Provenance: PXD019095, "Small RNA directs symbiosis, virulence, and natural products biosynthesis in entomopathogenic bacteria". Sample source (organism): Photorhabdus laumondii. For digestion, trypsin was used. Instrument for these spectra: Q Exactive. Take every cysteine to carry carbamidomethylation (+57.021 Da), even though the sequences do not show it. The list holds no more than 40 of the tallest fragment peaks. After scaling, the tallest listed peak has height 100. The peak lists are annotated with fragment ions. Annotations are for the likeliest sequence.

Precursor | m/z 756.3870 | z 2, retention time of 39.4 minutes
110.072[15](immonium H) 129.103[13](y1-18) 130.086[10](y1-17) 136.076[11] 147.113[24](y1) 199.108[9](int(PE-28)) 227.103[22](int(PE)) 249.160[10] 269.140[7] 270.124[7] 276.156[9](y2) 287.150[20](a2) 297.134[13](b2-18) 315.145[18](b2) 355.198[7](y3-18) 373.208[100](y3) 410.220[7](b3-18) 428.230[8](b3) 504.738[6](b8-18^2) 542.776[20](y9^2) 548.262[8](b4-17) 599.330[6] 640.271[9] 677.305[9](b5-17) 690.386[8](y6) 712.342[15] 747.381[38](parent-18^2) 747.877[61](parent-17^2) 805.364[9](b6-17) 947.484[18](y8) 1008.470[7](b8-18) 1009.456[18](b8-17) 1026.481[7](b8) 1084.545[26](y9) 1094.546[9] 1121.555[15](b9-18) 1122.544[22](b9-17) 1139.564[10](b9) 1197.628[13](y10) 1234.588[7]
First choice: QWIHEQFGLPEK
Estimated confidence: 99%
Mods: none; Molecular formula: C71H102N18O19; Error: +1.7 ppm; Backbone bonds with an ion: 8 of 11; Stretches of unproven order: Q1-W2, E5-Q6, F7-G8